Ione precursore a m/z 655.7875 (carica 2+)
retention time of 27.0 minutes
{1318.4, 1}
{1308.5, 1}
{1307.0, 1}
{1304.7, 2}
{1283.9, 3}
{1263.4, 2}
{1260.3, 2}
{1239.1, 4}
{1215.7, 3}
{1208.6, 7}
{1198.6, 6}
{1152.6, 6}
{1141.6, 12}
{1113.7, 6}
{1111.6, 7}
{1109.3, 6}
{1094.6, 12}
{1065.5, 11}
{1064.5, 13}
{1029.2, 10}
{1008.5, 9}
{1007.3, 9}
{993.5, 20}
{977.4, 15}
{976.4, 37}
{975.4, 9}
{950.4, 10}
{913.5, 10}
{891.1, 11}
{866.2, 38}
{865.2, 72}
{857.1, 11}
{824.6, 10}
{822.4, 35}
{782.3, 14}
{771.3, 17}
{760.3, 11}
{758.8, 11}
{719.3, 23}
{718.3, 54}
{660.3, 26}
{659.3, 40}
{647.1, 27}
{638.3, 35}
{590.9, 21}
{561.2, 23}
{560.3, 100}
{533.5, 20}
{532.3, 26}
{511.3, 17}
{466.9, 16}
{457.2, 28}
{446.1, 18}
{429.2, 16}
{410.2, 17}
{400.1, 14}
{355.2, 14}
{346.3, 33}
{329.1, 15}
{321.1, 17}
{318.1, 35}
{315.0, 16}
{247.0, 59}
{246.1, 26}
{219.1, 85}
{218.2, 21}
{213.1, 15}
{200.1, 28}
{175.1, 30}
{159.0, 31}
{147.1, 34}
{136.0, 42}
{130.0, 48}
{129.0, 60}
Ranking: {"DMAQFGEGEQAK": 0.99}
PTMs: none
Calculated mass: 1309.5609 Da
Explained intensity: 48%
Backbone bonds with an ion: 8 of 11
Neutral mass: 1309.560 Da
Peak assignments: [(129.0, "y1-18"), (147.1, "y1"), (200.1, "y2-18"), (218.2, "y2"), (219.1, "a2"), (247.0, "b2"), (318.1, "b3"), (329.1, "y3-17"), (346.3, "y3"), (429.2, "b4-17"), (446.1, "b4"), (457.2, "y4-18"), (532.3, "y5"), (647.1, "parent-18(2+)"), (718.3, "y7"), (719.3, "y7 M+1"), (865.2, "y8"), (866.2, "y8 M+1"), (976.4, "y9-17"), (977.4, "y9-17 M+1"), (993.5, "y9"), (1064.5, "y10"), (1065.5, "y10 M+1")]

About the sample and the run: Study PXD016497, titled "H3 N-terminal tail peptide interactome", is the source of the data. The biological source of the sample is Xenopus laevis. Conditions of this sample: material: egg extract; extract: biotinylated H3.3 N-terminal tail peptide pull-down, streptavidin beads. The sample was digested using trypsin. Spectra from Orbitrap Fusion, fragmentation method HCD. Fragment m/z values are accurate only to about 0.5.